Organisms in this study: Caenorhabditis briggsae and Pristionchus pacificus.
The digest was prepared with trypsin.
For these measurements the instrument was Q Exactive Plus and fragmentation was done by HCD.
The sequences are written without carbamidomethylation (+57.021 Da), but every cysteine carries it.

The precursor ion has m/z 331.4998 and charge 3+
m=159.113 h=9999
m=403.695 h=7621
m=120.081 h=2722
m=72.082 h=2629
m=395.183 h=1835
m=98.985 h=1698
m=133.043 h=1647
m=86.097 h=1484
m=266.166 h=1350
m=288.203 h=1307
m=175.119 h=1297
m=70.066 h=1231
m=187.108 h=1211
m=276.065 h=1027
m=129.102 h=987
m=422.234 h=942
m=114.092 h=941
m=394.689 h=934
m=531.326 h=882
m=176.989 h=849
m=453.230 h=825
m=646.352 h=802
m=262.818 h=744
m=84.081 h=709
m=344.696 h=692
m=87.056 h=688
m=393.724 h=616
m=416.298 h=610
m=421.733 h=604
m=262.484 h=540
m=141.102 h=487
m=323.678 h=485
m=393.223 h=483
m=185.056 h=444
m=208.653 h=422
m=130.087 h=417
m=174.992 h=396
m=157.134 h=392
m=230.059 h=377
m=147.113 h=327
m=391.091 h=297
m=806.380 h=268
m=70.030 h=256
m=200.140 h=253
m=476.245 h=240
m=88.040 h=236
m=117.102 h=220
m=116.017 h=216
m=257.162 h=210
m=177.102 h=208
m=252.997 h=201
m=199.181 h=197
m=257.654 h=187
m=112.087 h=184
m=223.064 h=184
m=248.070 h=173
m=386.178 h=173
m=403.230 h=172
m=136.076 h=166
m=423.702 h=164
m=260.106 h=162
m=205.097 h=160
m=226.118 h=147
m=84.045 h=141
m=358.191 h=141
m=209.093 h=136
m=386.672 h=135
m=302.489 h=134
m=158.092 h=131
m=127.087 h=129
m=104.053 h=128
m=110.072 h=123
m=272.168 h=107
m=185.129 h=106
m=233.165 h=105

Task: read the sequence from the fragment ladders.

A precursor at m/z 331.4998 with charge 3+ means a neutral mass of 991.478 Da.

For the y series, read from the C-terminus and start from water plus a proton (19.018):
y1 175.119: +156.101 = R
y2 288.203: +113.084 = L/I
y3 416.298: +128.095 = K
y4 531.326: +115.028 = D
y5 646.352: +115.026 = D
y6 806.380: +160.028 = C(+57.02)
Going from the last y ion to the whole peptide (MH+): 186.10 = a gap (could be S + V, in either order)

These steps get as far as [186.10 Da]CDDKLR, leaving the gaps open. Any L could be I.

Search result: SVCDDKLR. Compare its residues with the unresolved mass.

SV weighs 186.100, for the gap of 186.10.
Its calculated mass is 991.476 Da, and the precursor gives 991.478.

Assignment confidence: firm, 99%
Ion assignments:
  72.082 Imm-V
  84.081 Imm-K-NH3
  86.097 Imm-L/I
  88.040 Imm-D
  112.087 Imm-R-NH3
  133.043 Imm-C(cam)
  158.092 y1-NH3
  159.113 a2
  175.119 y1
  187.108 b2
  200.140 y3-NH3++
  208.653 y3++
  248.070 int CD-CO
  257.162 y4-H2O++
  257.654 y4-NH3++
  260.106 int VC
  266.166 y4++
  276.065 int CD
  288.203 y2
  302.489 y7+++
  323.678 y5++
  391.091 int CDD
  394.689 y6-H2O++
  395.183 y6-NH3++
  403.695 y6++
  416.298 y3
  453.230 y7++
  531.326 y4
  646.352 y5
  806.380 y6